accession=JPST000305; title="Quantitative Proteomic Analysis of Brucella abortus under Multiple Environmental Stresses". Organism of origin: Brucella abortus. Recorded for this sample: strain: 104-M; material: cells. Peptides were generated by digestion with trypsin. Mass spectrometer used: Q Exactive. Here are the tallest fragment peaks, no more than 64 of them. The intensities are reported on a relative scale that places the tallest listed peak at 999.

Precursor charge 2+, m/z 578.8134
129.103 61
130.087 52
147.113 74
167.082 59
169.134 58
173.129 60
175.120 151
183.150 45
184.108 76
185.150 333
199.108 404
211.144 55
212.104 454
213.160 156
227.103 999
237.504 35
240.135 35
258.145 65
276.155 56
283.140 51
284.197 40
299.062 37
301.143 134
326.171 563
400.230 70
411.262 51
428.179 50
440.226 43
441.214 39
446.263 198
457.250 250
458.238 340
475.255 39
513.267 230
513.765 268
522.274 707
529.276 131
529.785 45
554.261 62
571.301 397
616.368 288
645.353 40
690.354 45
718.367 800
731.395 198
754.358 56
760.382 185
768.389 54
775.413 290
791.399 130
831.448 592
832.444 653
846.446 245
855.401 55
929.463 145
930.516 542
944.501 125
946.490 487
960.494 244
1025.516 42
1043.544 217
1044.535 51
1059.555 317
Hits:
#1 PEVIFNGPAGR | high
PTMs: none; Theoretical neutral mass: 1155.6037 Da; Precursor mass error: +7.4 ppm; Matched intensity: 42%; Bonds covered: 8 of 10; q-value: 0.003; Protein: Xaa-Pro dipeptidyl-peptidase-like domain-containing protein (BruAb1_0938, Q57DI2); Organism: Brucella abortus; Precursor neutral mass: 1155.612 Da; Order taken from the database: P8-G10
Peak assignments: y1 +R = 175.120; y4 +PAG = 400.230; y5 +G = 457.250; y6 +N = 571.301; y7 +F = 718.367; y8 +I = 831.448; y9 +V = 930.516; y10 +E = 1059.555; b2 +PE = 227.103; b3 +V = 326.171; y5-NH3 = 440.226; y6-NH3 = 554.261; a2 = 199.108; int. VI = 213.160; int. GPAG = 283.140
Another precursor seems to contribute: IPNTDGLGLEK, charge 2, m/z 578.81; its peaks: y1 = 147.113; b2 = 211.144; y2 = 276.155; y4 = 446.263; y6 = 616.368; y7 = 731.395; b8 = 768.389; y8 = 832.444; y9 = 946.490; y10 = 1043.544